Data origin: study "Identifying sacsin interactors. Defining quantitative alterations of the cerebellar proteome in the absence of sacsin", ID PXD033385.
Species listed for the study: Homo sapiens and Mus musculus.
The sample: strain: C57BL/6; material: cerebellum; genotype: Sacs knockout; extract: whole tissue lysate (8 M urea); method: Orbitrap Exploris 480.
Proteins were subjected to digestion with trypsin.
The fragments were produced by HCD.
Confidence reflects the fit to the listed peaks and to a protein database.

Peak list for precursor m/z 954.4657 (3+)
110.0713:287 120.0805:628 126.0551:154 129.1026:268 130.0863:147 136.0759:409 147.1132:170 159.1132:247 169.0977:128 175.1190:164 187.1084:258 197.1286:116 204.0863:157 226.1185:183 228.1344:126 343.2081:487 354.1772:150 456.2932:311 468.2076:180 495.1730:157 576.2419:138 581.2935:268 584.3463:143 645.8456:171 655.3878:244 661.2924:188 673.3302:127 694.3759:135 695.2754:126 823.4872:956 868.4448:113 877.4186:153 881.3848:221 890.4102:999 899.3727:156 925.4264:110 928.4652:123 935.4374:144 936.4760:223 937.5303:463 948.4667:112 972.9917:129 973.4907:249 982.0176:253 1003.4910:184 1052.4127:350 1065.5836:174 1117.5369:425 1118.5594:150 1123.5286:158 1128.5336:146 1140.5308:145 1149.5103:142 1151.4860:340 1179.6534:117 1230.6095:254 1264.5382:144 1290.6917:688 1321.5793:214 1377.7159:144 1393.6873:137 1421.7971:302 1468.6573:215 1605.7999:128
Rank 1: SVTDYDFAPFLNNSPQQNPAAQIPAR
Confidence: toss-up
Other contenders: SVTDYDFAPFLNNSPQQNPAAQLPAR, toss-up
The sequence fits with Ile and with Leu.
Explained peaks, taking the likeliest candidate: y8 (823.4872) | y12 (1290.6917) | immonium F (120.0805) | y3 (343.2081) | y9 (937.5303) | immonium Y (136.0759) | y4 (456.2932) | b2 (187.1084) | y18++ (982.0176) | y18-NH3++ (973.4907) | a2 (159.1132) | y6 (655.3878) | b8-H2O (881.3848) | int. PQ (226.1185) | y10 (1065.5836) | y12++ (645.8456) | y1 (175.1190) | int. TDYD (495.1730) | b8 (899.3727) | int. PQQ (354.1772) | y13 (1377.7159) | y5 (584.3463) | y18-H2O++ (972.9917) | b2-H2O (169.0977) | y15 (1605.7999) | int. PFLNNS (673.3302) | int. LN (228.1344) | prec-H2O+++ (948.4667)